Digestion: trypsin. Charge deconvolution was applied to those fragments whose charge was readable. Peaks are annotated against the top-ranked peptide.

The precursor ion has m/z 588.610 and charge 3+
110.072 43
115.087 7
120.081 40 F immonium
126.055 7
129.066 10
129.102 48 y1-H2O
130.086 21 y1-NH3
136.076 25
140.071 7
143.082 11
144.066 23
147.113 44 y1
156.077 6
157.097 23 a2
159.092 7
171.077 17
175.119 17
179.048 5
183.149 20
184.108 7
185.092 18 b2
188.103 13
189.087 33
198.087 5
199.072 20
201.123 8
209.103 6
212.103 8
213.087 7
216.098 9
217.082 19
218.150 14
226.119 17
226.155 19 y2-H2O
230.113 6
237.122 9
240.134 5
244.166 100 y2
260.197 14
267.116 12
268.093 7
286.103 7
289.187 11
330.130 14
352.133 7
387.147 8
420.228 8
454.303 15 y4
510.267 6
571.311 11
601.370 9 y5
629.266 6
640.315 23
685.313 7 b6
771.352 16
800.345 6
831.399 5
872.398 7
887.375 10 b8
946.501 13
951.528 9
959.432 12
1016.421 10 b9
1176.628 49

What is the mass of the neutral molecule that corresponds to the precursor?
Taking the proton mass 1.00728 off the m/z and then multiplying by 3 gives 1762.808 Da.

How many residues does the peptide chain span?
A total of 15 residues.

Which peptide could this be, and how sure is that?
SPQKEDSDEM[Oxidation]FPIPK
Match confidence: very strong, 99%
Runners-up: -